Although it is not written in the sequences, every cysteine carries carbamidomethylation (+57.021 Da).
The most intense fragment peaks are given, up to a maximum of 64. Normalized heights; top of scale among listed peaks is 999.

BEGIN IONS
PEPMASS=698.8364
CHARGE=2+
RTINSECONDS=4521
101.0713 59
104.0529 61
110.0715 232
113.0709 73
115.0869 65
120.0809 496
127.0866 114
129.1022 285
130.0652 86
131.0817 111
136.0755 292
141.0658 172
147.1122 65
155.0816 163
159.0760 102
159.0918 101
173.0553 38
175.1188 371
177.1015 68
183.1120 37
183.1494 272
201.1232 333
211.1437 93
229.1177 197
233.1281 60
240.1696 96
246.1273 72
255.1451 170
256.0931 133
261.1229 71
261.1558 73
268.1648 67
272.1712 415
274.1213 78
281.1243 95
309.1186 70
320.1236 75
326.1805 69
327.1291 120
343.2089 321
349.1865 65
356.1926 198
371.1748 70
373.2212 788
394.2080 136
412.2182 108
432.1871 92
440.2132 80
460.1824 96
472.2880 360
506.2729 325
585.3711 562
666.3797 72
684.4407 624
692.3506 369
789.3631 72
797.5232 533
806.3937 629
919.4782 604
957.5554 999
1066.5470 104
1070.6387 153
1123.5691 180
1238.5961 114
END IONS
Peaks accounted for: y1 175.1188; y2 272.1712; y3 343.2089; y4 506.2729; y5 692.3506; y6 806.3937; y7 919.4782; y8 1066.5470; y9 1123.5691; y10 1238.5961; b2 159.0760; y2-NH3 255.1451; y3-NH3 326.1805; y6-NH3 789.3631; b2-H2O 141.0658; b3-H2O 256.0931; b5-H2O 460.1824; a2 131.0817; internal DGF 320.1236; imm F 120.0809; imm Y 136.0755; imm W 159.0918
Best hit: GTDGFLNWYAPR
Chance of being right: 99%
Molecular formula: C65H89N17O18 | Monoisotopic mass: 1395.6571 Da | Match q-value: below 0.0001 | Protein: Uncharacterized protein (DPMN_012818, A0A9D4S366) | Species: Dreissena polymorpha | Order not shown by the fragments: G1-T2

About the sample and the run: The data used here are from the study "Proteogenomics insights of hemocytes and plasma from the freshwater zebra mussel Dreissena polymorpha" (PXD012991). The sample derives from Dreissena polymorpha. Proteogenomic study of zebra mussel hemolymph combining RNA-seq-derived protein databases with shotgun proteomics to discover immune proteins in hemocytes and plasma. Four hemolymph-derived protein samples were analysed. Protease used: trypsin. Acquired on Q Exactive.